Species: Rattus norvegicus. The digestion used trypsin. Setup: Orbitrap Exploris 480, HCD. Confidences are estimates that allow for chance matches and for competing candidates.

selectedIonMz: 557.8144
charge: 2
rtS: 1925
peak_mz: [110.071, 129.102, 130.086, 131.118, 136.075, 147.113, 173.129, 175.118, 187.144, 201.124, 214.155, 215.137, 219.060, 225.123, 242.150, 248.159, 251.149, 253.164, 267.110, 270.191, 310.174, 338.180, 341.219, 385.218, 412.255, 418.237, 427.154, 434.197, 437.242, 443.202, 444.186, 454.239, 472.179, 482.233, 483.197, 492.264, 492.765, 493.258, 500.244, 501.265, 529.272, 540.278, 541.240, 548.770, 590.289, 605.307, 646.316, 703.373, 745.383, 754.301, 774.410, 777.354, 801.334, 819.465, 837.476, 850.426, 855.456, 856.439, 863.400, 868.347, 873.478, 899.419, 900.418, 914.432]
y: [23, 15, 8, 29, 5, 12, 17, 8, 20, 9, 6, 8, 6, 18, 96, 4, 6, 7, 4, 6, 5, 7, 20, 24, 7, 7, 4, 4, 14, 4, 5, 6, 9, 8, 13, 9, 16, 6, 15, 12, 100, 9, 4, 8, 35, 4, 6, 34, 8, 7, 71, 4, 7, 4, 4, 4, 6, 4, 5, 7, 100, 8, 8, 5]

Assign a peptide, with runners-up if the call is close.
LQVALGDRDK
Estimated confidence: 0.99

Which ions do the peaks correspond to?
147.113 y1, 418.237 y3, 590.289 y5, 703.373 y6, 774.410 y7, 873.478 y8, 437.242 y8++, 242.150 b2, 341.219 b3, 412.255 b4, 129.102 y1-H2O, 130.086 y1-NH3, 492.264 y9-H2O++, 225.123 b2-NH3, 214.155 a2, 444.186 int. GDRD

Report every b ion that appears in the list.
b2, b3 and b4.

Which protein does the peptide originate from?
FYVE and coiled-coil domain-containing protein 1 (Fyco1, D3Z9D2), residues 772 to 781.

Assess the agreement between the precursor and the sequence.
Calc. m/z 557.8144, error 0.0 ppm.

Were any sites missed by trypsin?
After R8; 1 in total.